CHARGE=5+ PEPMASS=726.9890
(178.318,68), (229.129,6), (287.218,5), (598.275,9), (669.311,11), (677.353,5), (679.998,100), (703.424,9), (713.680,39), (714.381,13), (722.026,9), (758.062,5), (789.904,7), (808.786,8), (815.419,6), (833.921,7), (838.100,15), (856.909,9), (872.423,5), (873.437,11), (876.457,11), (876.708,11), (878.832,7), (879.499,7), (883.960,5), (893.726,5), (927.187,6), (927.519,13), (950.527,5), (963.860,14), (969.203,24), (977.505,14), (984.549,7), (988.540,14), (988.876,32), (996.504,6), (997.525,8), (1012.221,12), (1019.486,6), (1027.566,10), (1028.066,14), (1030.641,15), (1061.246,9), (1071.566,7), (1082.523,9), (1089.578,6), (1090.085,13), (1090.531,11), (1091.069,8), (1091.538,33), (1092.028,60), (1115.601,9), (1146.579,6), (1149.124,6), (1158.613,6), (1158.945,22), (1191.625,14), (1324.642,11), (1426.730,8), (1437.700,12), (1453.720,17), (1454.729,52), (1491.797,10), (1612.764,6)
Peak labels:
ion	m/z
y20 3+	758.062
y23 3+ +C(cam)VS	873.437
z4	598.275
z5 +A	669.311
z14 2+	789.904
z19 3+	714.381
c2 +LR	287.218
c6	703.424
c9 +TLL	1030.641
c13	1491.797
c18 2+	1027.566
c21 3+ +EIK	808.786
c23 3+ +LP	878.832
c26 3+ +GSA	950.527
c27 3+ +N	988.540
c28 3+ +A	1012.221
c29 3+ +F	1061.246
c30 3+ +Y	1115.601
c31 3+ +E	1158.613
c27 3+ M+1	988.876
c18 2+ M+1	1028.066
c31 3+ M+1	1158.945
Rank 1: LRVPYGTLLC(cam)VSDKPLHSEIKLPGSANAFYER, 0.90
PTMs: carbamidomethylation on C10; Precursor error: +1.6 ppm; Bond coverage: 14 of 31; Stretches of unproven order: L1-R2, V3-G6, T7-L9, C10-S12, K14-S18, E19-K21, L22-P23, G24-A26

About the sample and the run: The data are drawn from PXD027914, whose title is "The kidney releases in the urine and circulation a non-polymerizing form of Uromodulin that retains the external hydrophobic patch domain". Conditions of this sample: organism: Homo sapiens; method: Orbitrap Fusion Lumos, trypsin digest, EThcD. The digestion used trypsin. These are EThcD spectra.